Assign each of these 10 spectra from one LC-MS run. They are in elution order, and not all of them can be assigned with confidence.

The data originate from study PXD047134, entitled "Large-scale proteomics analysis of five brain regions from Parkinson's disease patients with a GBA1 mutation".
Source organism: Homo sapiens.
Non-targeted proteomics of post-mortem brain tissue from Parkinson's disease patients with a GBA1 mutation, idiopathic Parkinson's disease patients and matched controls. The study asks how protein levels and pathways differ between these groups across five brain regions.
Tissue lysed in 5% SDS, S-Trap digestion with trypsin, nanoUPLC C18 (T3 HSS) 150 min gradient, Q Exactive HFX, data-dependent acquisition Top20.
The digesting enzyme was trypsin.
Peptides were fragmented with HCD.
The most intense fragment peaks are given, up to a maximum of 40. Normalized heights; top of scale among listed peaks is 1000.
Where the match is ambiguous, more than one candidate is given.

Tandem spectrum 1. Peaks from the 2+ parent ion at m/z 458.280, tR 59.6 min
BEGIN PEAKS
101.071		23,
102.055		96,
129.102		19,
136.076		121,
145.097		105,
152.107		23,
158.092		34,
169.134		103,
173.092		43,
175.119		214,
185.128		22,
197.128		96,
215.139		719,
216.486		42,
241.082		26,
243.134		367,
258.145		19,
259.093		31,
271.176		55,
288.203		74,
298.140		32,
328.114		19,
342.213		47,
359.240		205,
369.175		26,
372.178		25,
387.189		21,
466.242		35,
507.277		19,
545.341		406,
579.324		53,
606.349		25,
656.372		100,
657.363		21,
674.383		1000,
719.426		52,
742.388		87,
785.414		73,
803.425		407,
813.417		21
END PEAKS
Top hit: PVIVSATTK [weak]
Interpreted peaks: 129.102 is y1-H2O+ | 169.134 is a2+ | 197.128 is b2+ | 507.277 is y5+ | 606.349 is y6+ | 719.426 is y7+

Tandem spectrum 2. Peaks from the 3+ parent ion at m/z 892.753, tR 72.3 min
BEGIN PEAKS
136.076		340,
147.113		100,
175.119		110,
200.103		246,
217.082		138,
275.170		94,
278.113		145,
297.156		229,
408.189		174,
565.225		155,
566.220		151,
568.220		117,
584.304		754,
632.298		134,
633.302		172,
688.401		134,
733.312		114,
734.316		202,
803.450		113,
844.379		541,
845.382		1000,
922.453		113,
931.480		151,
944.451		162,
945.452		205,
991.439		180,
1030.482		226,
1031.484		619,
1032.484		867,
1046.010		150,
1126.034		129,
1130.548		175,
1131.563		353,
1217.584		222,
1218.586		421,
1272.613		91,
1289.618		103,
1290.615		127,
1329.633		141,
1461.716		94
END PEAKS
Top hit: EPAQC[Carbamidomethyl]TEQATVDTNSLQN[Deamidated]GDKLQK [strong]
Residues whose order the peaks leave open: E1-Q4, T6-V11, D12-L16, Q17-N18, G19-L22
Interpreted peaks: 147.113 is y1+ | 275.170 is y2+ | 408.189 is b4-H2O+ | 568.220 is b5-H2O+ | 688.401 is y6+ | 922.453 is y17-NH3++ | 931.480 is y8+ | 1046.010 is y19++ | 1126.034 is y20++ | 1461.716 is y13+

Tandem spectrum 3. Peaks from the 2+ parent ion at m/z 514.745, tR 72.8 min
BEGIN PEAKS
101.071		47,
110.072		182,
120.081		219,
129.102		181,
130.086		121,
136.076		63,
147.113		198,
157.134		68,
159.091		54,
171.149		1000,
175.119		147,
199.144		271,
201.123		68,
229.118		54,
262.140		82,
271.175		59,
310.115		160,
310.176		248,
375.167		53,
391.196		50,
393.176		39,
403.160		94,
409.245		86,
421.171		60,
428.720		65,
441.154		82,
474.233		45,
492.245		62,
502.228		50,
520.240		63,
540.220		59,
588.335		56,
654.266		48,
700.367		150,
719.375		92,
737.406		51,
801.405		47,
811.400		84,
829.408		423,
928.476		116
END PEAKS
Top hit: DGHMVNLDK [very strong]
Specificity: one end was not made by the enzyme | Residues whose order the peaks leave open: D1-G2
Interpreted peaks: 110.072 is immonium H | 129.102 is y1-H2O+ | 130.086 is y1-NH3+ | 147.113 is y1+ | 262.140 is y2+ | 310.115 is b3+ | 428.720 is y7++ | 441.154 is b4+ | 540.220 is b5+ | 588.335 is y5+ | 654.266 is b6+ | 719.375 is y6+

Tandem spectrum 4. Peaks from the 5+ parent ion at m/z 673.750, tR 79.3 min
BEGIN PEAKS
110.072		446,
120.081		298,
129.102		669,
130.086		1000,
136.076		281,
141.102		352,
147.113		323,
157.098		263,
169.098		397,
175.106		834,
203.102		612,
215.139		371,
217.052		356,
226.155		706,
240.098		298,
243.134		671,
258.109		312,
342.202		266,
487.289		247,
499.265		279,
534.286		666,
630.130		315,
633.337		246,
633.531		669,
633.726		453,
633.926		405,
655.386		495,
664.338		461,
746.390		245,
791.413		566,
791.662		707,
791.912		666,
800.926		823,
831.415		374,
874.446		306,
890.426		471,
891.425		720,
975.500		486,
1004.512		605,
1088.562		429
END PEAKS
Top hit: TTPAEN[Deamidated]GVNHTTTLTPKPPSQALHSQPAPGSVK [weak] / TTPAENGVN[Deamidated]HTTTLTPKPPSQALHSQPAPGSVK [very weak]
Interpreted peaks for the leading candidate: 110.072 is immonium H | 129.102 is y1-H2O+ | 130.086 is y1-NH3+ | 147.113 is y1+ | 175.106 is a2+ | 203.102 is b2+ | 487.289 is y5+ | 534.286 is y16+++ | 800.926 is y16++ | 1088.562 is y32+++

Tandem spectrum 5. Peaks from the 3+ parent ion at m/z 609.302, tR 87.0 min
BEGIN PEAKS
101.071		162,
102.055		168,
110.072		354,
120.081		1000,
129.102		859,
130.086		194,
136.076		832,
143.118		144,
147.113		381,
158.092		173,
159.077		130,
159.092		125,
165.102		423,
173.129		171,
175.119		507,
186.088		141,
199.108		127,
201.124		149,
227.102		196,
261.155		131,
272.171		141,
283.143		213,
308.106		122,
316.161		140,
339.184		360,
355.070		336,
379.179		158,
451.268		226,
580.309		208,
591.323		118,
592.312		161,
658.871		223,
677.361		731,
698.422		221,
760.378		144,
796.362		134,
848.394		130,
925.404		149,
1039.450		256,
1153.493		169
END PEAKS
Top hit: FC[Carbamidomethyl]SDPELAAHPQVLNK [strong]
Specificity: one end was not made by the enzyme | Residues whose order the peaks leave open: F1-C2, S3-D4, P5-H10, P11-L14
Interpreted peaks: 101.071 is immonium Q | 102.055 is immonium E | 110.072 is immonium H | 120.081 is immonium F | 129.102 is y1-H2O+ | 130.086 is y1-NH3+ | 147.113 is y1+ | 261.155 is y2+ | 308.106 is b2+ | 658.871 is y12++ | 698.422 is y6+

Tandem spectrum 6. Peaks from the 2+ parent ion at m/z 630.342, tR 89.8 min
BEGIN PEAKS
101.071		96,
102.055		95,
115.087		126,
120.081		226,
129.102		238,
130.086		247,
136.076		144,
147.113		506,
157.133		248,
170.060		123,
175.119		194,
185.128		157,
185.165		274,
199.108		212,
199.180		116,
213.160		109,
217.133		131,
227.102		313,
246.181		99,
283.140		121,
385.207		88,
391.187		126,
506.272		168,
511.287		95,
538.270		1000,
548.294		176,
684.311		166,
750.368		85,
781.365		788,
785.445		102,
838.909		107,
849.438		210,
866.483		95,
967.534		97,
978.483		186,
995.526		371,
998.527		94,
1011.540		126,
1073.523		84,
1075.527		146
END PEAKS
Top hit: FPGQLNADLR[Deamidated]K [very weak] / FPGQLN[Deamidated]ADLRK [very weak]
The fragments leave the site open.
Interpreted peaks for the leading candidate: 101.071 is immonium Q | 120.081 is immonium F | 129.102 is y1-H2O+ | 130.086 is y1-NH3+ | 147.113 is y1+ | 217.133 is a2+ | 548.294 is y10-NH3++ | 998.527 is y9-NH3+

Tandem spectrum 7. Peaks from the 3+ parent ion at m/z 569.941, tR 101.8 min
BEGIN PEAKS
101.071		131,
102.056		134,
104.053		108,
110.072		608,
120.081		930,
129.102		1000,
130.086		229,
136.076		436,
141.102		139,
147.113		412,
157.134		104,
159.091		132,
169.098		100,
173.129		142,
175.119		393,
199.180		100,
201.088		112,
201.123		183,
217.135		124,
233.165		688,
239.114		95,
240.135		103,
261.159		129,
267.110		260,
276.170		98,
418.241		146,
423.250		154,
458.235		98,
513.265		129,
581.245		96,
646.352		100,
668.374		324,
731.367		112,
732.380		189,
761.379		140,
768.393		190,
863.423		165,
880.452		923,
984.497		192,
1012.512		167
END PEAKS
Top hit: HEWQVN[Ammonia-loss]GLDDIKDR [very weak]
Interpreted peaks: 101.071 is immonium Q | 102.056 is immonium E | 110.072 is immonium H | 159.091 is immonium W | 175.119 is y1+ | 239.114 is a2+ | 267.110 is b2+ | 418.241 is y3+ | 581.245 is b4+ | 646.352 is y5+ | 761.379 is y6+

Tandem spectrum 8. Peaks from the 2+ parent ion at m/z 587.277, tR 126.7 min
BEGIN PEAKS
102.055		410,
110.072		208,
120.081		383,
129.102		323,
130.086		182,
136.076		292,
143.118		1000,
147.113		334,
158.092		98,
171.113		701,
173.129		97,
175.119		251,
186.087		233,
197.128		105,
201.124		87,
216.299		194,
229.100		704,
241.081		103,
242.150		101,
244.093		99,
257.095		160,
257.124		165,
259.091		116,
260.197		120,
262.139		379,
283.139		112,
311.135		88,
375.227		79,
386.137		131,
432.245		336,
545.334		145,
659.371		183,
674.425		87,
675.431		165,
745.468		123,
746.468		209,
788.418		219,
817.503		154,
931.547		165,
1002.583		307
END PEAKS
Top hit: C[Pyro-carbamidomethyl]LEENLGIDK [moderate]
Interpreted peaks: 102.055 is immonium E | 129.102 is y1-H2O+ | 130.086 is y1-NH3+ | 147.113 is y1+ | 229.100 is a2+ | 257.095 is b2+ | 262.139 is y2+ | 375.227 is y3+ | 386.137 is b3+ | 432.245 is y4+ | 545.334 is y5+ | 659.371 is y6+ | 788.418 is y7+

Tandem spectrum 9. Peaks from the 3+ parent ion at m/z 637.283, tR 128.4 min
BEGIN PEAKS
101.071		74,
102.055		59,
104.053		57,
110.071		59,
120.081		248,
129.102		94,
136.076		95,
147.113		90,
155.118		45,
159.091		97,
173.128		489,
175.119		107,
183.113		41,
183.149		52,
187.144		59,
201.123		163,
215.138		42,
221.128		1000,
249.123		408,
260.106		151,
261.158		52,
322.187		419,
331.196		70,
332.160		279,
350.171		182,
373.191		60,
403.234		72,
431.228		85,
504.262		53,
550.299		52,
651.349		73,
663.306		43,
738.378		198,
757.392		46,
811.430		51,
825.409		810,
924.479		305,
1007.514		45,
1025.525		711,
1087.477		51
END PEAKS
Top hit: unknown

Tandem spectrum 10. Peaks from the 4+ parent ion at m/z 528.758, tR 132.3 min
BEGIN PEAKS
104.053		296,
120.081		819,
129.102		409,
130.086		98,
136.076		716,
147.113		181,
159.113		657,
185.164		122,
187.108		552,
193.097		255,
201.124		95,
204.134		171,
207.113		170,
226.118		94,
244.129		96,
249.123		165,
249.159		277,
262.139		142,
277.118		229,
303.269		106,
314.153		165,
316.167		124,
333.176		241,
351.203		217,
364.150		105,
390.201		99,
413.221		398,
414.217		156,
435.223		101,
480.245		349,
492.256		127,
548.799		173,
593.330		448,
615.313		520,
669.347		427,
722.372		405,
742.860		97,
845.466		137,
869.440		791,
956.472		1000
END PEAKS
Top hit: YLGYMC[Carbamidomethyl]DLLADKPYRPH [moderate]
Interpreted peaks: 104.053 is immonium M | 136.076 is immonium Y | 249.159 is a2+ | 316.167 is b3-H2O+ | 492.256 is y8++ | 548.799 is y9++ | 669.347 is y5+ | 742.860 is y12++